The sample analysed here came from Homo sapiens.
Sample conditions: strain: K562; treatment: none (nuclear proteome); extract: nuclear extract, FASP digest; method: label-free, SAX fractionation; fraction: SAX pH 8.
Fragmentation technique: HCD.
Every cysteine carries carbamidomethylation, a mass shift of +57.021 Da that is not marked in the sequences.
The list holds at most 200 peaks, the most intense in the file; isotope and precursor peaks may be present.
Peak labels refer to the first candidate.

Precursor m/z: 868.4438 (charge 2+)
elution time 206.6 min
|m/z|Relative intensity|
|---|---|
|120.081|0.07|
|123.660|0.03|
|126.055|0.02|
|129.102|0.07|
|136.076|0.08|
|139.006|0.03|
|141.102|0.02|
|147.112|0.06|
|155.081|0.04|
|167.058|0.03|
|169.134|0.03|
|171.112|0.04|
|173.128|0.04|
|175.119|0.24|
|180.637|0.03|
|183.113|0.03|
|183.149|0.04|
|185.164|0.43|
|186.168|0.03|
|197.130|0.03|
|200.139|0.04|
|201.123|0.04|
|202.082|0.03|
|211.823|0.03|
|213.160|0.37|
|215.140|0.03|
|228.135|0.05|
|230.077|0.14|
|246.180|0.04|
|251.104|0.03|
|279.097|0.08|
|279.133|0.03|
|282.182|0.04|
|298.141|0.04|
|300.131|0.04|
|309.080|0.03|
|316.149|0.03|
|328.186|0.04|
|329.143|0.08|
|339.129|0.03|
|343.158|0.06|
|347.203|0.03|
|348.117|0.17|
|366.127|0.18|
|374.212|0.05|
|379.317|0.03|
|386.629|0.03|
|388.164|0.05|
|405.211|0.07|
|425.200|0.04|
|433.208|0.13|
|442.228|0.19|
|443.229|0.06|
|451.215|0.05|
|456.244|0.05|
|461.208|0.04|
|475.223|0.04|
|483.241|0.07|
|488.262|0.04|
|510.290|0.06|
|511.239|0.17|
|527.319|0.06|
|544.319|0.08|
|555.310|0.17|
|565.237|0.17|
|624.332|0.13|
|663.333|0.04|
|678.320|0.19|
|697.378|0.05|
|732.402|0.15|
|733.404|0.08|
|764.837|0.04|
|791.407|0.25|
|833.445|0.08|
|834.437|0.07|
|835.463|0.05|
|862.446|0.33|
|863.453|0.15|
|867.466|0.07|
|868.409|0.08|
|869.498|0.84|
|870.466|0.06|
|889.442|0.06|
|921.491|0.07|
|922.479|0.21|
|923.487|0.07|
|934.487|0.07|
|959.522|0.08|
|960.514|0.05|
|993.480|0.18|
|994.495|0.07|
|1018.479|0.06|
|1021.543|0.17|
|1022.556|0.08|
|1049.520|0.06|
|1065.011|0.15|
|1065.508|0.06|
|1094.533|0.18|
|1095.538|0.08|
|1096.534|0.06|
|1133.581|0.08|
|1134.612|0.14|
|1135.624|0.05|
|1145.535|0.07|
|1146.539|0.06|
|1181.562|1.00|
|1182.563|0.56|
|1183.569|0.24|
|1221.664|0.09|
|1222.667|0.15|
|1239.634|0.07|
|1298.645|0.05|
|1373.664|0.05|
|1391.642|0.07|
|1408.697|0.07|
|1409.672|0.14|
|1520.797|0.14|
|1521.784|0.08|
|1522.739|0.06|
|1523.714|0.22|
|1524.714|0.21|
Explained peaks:
y10	1181.562
y10+i	1182.563
a2	185.164
b2	213.160
y7	862.446
y6	791.407
y10+2i	1183.569
y1	175.119
y13	1523.714
y13+i	1524.714
b4	442.228
y5	678.320
y8	993.480
y9	1094.533
b5	555.310
y4	565.237
y7+i	863.453
int. DN	230.077
int. ISTM	433.208
b6-H2O	624.332
int. VDN	329.143
y9+i	1095.538
y12	1408.697
y3	405.211
b4+i	443.229
int. DNI	343.158
y9+2i	1096.534
a5	527.319
int. NI	228.135
int. IS-CO	173.128
b3	328.186
b4-NH3	425.200
int. IS	201.123
int. NI-CO	200.139
a2+i	186.168
int. DN-CO	202.082
int. IS-H2O	183.113
Best candidate: LVDNISTMALLCTER
Chance of being right: 0.90
Mods: only the fixed ones; Chemical formula: C72H126N20O25S2; Error: +5.0 ppm; Share of listed intensity explained: 50%; Backbone bonds with an ion: 12 of 14; Protein: Acyl-coenzyme A thioesterase 13 (ACOT13, Q9NPJ3); Residues: 63-77; Neutral mass: 1734.873 Da; Residues the ladder does not order: L1-V2, T13-E14